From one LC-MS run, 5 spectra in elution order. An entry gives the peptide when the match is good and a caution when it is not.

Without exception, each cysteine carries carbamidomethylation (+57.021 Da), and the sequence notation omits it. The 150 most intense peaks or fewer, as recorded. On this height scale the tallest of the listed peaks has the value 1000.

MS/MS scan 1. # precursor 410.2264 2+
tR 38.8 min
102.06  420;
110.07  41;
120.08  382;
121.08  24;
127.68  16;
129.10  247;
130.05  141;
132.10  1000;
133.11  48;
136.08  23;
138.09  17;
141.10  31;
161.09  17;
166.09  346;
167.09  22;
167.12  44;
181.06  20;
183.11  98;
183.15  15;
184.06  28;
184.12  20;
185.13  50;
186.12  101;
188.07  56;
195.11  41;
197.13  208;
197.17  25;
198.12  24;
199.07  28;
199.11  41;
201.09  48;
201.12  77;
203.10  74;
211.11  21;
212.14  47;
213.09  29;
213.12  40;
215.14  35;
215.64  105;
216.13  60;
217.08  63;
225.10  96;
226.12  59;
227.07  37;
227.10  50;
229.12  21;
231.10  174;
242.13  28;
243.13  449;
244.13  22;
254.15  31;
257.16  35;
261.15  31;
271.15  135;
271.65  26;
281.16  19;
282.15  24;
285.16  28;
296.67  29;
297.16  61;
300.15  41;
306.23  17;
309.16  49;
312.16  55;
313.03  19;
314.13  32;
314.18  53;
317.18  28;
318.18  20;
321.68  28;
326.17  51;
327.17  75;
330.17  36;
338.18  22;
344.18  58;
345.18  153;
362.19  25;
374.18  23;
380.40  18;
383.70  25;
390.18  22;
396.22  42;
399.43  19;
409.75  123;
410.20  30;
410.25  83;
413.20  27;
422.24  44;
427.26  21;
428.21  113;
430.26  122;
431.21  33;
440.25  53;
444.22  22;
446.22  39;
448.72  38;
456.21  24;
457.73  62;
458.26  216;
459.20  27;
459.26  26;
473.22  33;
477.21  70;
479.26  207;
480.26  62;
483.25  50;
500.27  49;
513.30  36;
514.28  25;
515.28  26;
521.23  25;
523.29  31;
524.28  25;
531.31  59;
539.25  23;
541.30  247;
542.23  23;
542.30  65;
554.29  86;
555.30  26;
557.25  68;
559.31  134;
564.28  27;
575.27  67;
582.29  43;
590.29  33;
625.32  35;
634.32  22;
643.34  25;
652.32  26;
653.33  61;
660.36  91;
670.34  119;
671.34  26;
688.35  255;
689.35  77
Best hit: KSEITEL
ID confidence: 85%
Competing matches: none close
Modifications: none
Intensity explained: 42%
Bond coverage: 5 of 6
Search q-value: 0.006
Precursor neutral mass: 818.438 Da
Peaks accounted for: imm. E (102.06), y1 (132.10), y1 M+1 (133.11), b2-H2O (198.12), b2-NH3 (199.11), b2 (216.13), y2-H2O (243.13), y2 (261.15), b5-H2O²⁺ (271.15), b5-H2O²⁺ M+1 (271.65), internal SEI-H2O (312.16), a3 (317.18), b3-H2O (327.17), internal SEI (330.17), y3-H2O (344.18), b3 (345.18), y3 (362.19), a4 (430.26), internal SEIT (431.21), b4-H2O (440.25), b4 (458.26), internal EITE (473.22), a5 (531.31), b5-H2O (541.30), b5-H2O M+1 (542.30), b5 (559.31), a6 (660.36), b6-H2O (670.34), b6 (688.35), b6 M+1 (689.35)

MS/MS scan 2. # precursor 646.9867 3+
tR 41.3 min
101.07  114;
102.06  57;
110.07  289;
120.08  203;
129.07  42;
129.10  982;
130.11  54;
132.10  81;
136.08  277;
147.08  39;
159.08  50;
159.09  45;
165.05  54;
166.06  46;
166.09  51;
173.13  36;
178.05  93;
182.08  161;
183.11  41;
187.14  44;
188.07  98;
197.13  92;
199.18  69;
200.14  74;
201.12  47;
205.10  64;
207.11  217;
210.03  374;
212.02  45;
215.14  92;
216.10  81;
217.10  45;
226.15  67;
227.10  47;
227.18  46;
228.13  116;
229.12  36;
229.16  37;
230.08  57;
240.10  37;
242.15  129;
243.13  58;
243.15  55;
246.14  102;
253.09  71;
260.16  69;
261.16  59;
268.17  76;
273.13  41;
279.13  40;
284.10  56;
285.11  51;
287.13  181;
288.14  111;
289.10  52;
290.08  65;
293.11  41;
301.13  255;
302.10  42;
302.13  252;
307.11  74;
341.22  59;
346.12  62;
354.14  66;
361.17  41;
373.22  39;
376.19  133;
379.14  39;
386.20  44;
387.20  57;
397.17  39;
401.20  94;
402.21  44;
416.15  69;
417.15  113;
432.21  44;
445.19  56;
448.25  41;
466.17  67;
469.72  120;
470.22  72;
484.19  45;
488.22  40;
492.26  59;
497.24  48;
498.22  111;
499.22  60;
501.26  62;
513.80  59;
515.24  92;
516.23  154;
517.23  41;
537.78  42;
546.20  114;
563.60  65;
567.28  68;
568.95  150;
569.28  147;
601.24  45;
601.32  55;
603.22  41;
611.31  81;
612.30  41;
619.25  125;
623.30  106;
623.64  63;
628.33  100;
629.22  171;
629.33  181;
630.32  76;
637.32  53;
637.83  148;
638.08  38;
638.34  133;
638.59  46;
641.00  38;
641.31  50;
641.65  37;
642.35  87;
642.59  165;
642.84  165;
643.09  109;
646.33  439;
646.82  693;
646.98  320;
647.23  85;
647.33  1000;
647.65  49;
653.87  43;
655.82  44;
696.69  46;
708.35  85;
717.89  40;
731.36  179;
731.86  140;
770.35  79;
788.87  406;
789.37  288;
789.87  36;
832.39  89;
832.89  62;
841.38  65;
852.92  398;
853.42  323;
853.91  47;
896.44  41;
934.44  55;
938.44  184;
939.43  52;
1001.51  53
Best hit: FKDTHPKFPAGGKMSQY
ID confidence: 90%
Competing matches: none close
Modifications: none
Intensity explained: 13%
Bond coverage: 8 of 16
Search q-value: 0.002
Precursor neutral mass: 1937.938 Da
Peaks accounted for: imm. Q (101.07), imm. H (110.07), imm. F (120.08), imm. Y (136.08), y1 (182.08), y2-NH3 (293.11), y3 (397.17), y9²⁺ (469.72), y9²⁺ M+1 (470.22), b8-H2O²⁺ (492.26), b8²⁺ (501.26), precursor-NH3³⁺ (641.31), precursor-NH3³⁺ M+1 (641.65), y12²⁺ (655.82), b6-H2O (708.35), y7 (770.35), y15²⁺ (832.39), y15²⁺ M+1 (832.89), y8 (841.38), y16²⁺ (896.44), y9 (938.44), b8 (1001.51)

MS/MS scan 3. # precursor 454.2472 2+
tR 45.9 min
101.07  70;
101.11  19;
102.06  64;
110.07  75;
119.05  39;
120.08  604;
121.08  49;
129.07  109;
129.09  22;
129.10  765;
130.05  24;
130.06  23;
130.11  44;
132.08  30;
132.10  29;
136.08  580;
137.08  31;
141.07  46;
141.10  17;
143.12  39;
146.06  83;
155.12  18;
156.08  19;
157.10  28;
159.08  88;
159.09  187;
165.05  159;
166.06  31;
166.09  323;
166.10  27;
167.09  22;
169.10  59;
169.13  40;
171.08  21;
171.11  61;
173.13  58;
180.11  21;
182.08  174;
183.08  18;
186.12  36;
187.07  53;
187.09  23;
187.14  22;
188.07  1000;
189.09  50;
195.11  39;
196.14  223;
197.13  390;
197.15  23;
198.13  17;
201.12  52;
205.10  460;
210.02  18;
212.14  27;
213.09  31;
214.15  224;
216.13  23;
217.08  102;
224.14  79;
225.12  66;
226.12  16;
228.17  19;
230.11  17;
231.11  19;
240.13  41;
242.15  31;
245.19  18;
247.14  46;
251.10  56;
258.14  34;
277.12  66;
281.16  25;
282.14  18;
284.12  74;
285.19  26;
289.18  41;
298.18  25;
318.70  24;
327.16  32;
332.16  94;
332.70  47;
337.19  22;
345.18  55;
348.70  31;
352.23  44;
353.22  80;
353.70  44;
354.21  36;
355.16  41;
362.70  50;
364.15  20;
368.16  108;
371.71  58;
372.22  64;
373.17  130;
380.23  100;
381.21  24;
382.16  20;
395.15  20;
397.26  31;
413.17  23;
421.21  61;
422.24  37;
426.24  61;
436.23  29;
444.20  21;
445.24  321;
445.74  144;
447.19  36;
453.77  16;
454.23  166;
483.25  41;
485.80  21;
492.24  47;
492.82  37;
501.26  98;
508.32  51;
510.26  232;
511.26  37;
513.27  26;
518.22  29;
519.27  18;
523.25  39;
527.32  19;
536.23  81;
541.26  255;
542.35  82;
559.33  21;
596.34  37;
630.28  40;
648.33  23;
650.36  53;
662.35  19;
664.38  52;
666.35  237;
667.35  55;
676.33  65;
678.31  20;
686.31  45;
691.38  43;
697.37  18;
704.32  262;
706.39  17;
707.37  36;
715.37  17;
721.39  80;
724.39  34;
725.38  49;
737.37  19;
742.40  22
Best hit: unidentified
Precursor neutral mass: 906.480 Da

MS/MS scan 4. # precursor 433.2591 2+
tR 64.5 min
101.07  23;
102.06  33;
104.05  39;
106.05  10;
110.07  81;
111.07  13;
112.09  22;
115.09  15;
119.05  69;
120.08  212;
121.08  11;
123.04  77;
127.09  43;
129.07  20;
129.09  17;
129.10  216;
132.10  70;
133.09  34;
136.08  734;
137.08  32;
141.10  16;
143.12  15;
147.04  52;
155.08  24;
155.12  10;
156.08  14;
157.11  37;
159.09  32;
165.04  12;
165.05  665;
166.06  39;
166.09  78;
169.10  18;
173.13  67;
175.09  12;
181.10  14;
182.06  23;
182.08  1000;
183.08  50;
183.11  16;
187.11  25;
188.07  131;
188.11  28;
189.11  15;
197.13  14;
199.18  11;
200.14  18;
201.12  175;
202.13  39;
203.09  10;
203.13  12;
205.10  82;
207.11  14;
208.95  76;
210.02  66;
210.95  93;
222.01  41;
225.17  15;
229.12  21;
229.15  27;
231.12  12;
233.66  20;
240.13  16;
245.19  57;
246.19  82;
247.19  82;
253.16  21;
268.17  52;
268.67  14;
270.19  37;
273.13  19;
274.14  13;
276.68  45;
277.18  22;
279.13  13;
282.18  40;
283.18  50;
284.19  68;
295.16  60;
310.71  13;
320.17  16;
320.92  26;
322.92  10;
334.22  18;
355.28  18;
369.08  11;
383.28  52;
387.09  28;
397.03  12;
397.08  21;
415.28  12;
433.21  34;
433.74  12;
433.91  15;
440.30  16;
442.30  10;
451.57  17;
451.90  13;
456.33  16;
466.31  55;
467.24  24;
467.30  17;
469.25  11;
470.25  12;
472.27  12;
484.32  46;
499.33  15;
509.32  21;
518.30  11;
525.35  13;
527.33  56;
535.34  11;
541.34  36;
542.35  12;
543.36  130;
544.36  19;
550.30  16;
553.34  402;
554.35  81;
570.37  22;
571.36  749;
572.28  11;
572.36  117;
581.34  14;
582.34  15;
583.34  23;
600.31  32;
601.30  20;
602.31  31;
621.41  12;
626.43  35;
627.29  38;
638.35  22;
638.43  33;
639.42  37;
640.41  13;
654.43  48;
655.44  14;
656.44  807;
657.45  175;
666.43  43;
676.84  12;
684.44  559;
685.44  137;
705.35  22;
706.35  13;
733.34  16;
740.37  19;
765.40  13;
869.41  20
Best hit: RILTSLY
ID confidence: 95%
Competing matches: none close
Modifications: none
Intensity explained: 56%
Bond coverage: 5 of 6
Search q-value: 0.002
Precursor neutral mass: 864.504 Da
Peaks accounted for: imm. R-NH3 (112.09), imm. Y (136.08), imm. Y M+1 (137.08), internal SL-CO (173.13), y1 (182.08), y1 M+1 (183.08), internal SL-H2O (183.11), internal SL (201.12), internal SL M+1 (202.13), internal SL M+2 (203.13), b4-H2O²⁺ (233.66), b2-NH3 (253.16), b2 (270.19), y2 (295.16), a3 (355.28), b3 (383.28), a4 (456.33), b4-H2O (466.31), b4 (484.32), a5 (543.36), a5 M+1 (544.36), b5-H2O (553.34), b5-H2O M+1 (554.35), b5 (571.36), b5 M+1 (572.36), a6 (656.44), a6 M+1 (657.45), b6-H2O (666.43), b6 (684.44), b6 M+1 (685.44)

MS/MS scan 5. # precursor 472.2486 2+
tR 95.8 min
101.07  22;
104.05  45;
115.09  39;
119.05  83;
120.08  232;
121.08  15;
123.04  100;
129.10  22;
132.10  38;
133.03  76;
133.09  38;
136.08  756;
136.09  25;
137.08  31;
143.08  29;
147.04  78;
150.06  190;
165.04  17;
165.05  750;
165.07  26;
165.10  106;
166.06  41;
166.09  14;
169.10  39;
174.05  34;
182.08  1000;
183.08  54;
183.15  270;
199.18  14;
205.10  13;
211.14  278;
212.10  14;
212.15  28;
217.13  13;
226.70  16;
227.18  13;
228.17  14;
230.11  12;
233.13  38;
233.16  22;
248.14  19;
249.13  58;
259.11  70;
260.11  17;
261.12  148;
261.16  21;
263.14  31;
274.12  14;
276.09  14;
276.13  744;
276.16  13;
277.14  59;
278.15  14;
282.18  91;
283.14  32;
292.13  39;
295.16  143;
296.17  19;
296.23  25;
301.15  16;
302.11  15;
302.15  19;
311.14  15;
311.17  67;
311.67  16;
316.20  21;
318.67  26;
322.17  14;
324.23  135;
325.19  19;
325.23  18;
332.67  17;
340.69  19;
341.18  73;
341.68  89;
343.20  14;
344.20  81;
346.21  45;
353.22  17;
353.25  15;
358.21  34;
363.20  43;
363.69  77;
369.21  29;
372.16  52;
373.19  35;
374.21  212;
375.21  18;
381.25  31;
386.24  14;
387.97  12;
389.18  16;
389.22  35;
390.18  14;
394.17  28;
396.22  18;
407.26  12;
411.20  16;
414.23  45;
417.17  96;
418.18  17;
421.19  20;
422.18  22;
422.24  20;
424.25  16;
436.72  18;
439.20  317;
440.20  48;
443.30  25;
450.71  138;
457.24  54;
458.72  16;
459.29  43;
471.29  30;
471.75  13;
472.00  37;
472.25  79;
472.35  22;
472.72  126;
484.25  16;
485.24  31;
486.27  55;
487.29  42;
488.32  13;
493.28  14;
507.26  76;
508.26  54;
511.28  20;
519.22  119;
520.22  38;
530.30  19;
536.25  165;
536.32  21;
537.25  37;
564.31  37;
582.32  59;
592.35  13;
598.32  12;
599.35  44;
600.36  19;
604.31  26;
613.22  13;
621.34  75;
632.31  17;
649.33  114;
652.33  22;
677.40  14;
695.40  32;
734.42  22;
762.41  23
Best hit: FQYPIIY
ID confidence: 85%
Competing matches: none close
Modifications: none
Intensity explained: 54%
Bond coverage: 5 of 6
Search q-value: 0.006
Precursor neutral mass: 942.483 Da
Peaks accounted for: imm. Q (101.07), imm. F (120.08), imm. F M+1 (121.08), imm. Y (136.08), imm. Y M+1 (137.08), y1 (182.08), y1 M+1 (183.08), internal PI-CO (183.15), internal II-CO (199.18), internal PI (211.14), internal PI M+1 (212.15), internal II (227.18), internal YP-CO (233.13), a2 (248.14), b2-NH3 (259.11), b2-NH3 M+1 (260.11), internal YP (261.12), b2 (276.13), b2 M+1 (277.14), internal QY (292.13), y2 (295.16), y2 M+1 (296.17), internal PII (324.23), internal PII M+1 (325.23), internal YPI (374.21), a3 (411.20), b3-H2O (421.19), b3 (439.20), b3 M+1 (440.20), precursor²⁺ (472.25), a4 (508.26), b4-NH3 (519.22), b4-NH3 M+1 (520.22), b4 (536.25), b4 M+1 (537.25), a5 (621.34), b5-NH3 (632.31), b5 (649.33), a6 (734.42), b6 (762.41)

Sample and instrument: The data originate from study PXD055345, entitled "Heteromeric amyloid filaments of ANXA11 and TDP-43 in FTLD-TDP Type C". The sample analysed here came from Homo sapiens. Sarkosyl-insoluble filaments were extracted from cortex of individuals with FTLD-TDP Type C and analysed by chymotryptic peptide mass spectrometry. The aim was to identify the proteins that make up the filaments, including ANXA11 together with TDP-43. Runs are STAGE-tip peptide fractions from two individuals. Sample details: material: prefrontal cortex, sarkosyl-insoluble filament extract; clinical group: FTLD-TDP type C; extract: sarkosyl-insoluble, chymotrypsin digest; fraction: 1. Proteolysis was carried out with chymotrypsin. Instrument used: Q Exactive Plus. Fragmentation used: HCD.